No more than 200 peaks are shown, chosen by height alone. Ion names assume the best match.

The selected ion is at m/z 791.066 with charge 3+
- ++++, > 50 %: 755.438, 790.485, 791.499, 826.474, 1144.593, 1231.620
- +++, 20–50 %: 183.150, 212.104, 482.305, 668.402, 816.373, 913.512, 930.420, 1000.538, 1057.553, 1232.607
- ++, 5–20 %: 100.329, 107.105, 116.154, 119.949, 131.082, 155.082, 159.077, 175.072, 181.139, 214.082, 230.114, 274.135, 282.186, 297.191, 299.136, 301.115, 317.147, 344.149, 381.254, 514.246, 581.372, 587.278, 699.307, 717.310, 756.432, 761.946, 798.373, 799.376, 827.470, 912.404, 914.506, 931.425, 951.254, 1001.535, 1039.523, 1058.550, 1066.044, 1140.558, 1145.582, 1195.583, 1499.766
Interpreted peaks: 181.139 -> y1, 282.186 -> y2, 381.254 -> y3, 482.305 -> y4, 581.372 -> y5, 668.402 -> y6, 755.438 -> y7, 826.474 -> y8, 913.512 -> y9, 1000.538 -> y10, 1057.553 -> y11, 1144.593 -> y12, 1231.620 -> y13, 159.077 -> b2, 230.114 -> b3, 317.147 -> b4, 717.310 -> b9, 816.373 -> b10, 930.420 -> b12, 1140.558 -> b14, 212.104 -> b3-18, 299.136 -> b4-18, 699.307 -> b9-18, 798.373 -> b10-18, 912.404 -> b12-18, 131.082 -> a2, 155.082 -> GP internal, 175.072 -> SS internal, 799.376 -> b10-18 iso1, 827.470 -> y8 iso1, 931.425 -> b12 iso1, 1001.535 -> y10 iso1, 1058.550 -> y11 iso1
Assignment: ASASGSGAQVGGPISSGSSASSVTVTR(+6), secure, 99%
Elemental formula: C88[13C]6H161N31O40; Backbone bonds with an ion: 19 of 26; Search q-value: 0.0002; Protein: Prelamin-A/C (LMNA, P02545); Protein's organism: Homo sapiens; Precursor neutral mass: 2370.176 Da; Residues the ladder does not order: A1-S2, G5-Q9, P13-I14

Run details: Taxon: Homo sapiens. Digestion of the proteins employed trypsin. The mass spectrometer used was Q Exactive, with HCD as the fragmentation method.